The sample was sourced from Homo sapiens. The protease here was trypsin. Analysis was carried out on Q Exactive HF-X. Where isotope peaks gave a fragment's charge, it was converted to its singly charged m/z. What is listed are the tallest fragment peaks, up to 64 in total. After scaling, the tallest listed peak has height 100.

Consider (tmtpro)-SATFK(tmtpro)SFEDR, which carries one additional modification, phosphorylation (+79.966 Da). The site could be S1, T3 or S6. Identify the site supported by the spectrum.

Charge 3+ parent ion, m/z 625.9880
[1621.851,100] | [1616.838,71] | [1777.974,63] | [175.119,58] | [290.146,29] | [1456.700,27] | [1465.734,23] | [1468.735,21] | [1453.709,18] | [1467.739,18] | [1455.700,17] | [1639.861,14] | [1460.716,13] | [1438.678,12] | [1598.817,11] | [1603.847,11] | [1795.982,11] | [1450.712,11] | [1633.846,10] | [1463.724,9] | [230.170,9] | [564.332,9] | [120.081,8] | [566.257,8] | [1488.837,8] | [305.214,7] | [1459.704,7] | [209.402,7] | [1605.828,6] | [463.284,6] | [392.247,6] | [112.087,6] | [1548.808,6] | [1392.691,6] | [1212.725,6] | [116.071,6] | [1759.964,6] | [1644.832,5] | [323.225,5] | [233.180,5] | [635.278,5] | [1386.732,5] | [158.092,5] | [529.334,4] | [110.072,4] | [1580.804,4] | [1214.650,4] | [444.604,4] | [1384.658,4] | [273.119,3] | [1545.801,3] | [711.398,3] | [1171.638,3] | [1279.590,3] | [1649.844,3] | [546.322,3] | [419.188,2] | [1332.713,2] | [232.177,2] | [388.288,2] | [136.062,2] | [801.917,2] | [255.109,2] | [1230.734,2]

Putting the modification on S6 matches b3 at 564.332 and b4 at 711.398; putting it on T3 does not. A fit to b1 at 392.247, b2 at 463.284 and b3 at 564.332 is obtained with S6 and not with S1. The residue carrying it is S6: (tmtpro)-SATFK(tmtpro)S(ph)FEDR.

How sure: confident
Peaks accounted for: 112.09 (R-NH3 immonium), 120.08 (F immonium), 158.09 (y1-NH3), 175.12 (y1), 273.12 (y2-NH3), 290.15 (y2), 305.21 (tag ion), 392.25 (b1), 419.19 (y3), 463.28 (b2), 546.32 (b3-H2O), 564.33 (b3), 566.26 (y4), 635.28 (y5-H3PO4), 711.40 (b4), 1212.73 (b6-H3PO4), 1214.65 (y7-H3PO4), 1386.73 (y9-H3PO4), 1488.84 (b8-H3PO4)